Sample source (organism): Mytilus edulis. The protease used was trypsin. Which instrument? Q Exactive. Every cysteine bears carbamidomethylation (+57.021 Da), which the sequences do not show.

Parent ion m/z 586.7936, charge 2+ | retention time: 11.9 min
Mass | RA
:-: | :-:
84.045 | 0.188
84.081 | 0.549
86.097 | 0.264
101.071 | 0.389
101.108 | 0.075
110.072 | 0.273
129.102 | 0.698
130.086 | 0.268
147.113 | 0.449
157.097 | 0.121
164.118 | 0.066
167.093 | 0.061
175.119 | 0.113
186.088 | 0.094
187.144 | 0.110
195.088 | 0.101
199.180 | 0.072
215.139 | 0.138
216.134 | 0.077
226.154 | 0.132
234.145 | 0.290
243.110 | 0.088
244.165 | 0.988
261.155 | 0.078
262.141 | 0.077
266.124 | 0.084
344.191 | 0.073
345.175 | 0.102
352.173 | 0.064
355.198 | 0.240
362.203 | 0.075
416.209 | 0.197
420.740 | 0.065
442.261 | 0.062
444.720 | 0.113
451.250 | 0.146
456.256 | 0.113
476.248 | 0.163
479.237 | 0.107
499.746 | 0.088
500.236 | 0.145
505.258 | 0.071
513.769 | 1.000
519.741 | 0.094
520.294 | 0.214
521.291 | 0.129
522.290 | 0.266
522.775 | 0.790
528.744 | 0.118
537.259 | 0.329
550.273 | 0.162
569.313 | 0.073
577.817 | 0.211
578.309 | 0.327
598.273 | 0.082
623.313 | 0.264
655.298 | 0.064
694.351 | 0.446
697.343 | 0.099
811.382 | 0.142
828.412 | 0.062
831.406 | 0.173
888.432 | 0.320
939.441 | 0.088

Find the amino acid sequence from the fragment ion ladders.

Converting the precursor at m/z 586.7936 (2+) to neutral mass gives 1171.573 Da.

y-ion ladder, read starting at the C-terminus, from H2O plus a proton (19.018):
y1 147.113: +128.095 = K
y2 234.145: +87.032 = S
y3 362.203: +128.058 = Q
y4 476.248: +114.045 = N
y5 623.313: +147.065 = F
y6 694.351: +71.038 = A
y7 831.406: +137.055 = H
y8 888.432: +57.026 = G
Spacing between the final y ion and MH+: 284.15 = a gap (could be Q + R, in either order)

b ladder as read from the N-terminus, with a proton (1.007) as the base:
b 157.097: +156.090 = a gap (could be R, or G + V, in either order)
b 479.237: +322.140 = a gap (residues unknown)
b 550.273: +71.036 = A
b 697.343: +147.070 = F
b 811.382: +114.039 = N
b 939.441: +128.059 = Q
Step from the last b ion to MH+ less water: 215.13 = a gap (could be K + S, in either order)

The complement of y 888.432 lies 128.06 from b 157.097: Q

From these steps alone: [156.090 Da]QGHAFNQSK.

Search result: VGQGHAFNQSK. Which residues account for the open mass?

156.090 = VG (calculated 156.090)
The peptide's calculated mass is 1171.573 Da.

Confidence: near certain, 99%
Assigned peaks:
* 147.11 = y1
* 234.15 = y2
* 362.20 = y3
* 476.25 = y4
* 623.31 = y5
* 694.35 = y6
* 831.41 = y7
* 416.21 = y7 2+
* 888.43 = y8
* 444.72 = y8 2+
* 537.26 = y10 2+
* 157.10 = b2
* 479.24 = b5
* 550.27 = b6
* 697.34 = b7
* 811.38 = b8
* 939.44 = b9
* 130.09 = y1-NH3
* 216.13 = y2-H2O
* 344.19 = y3-H2O
* 345.18 = y3-NH3
* 499.75 = y9-H2O 2+
* 500.24 = y9-NH3 2+
* 528.74 = y10-NH3 2+
* 129.10 = a2
* 167.09 = internal GH-CO
* 186.09 = internal GQ
* 195.09 = internal GH
* 243.11 = internal NQ
* 266.12 = internal GHA
* 84.05 = immonium Q-NH3
* 84.08 = immonium K-NH3
* 101.07 = immonium Q
* 101.11 = immonium K
* 110.07 = immonium H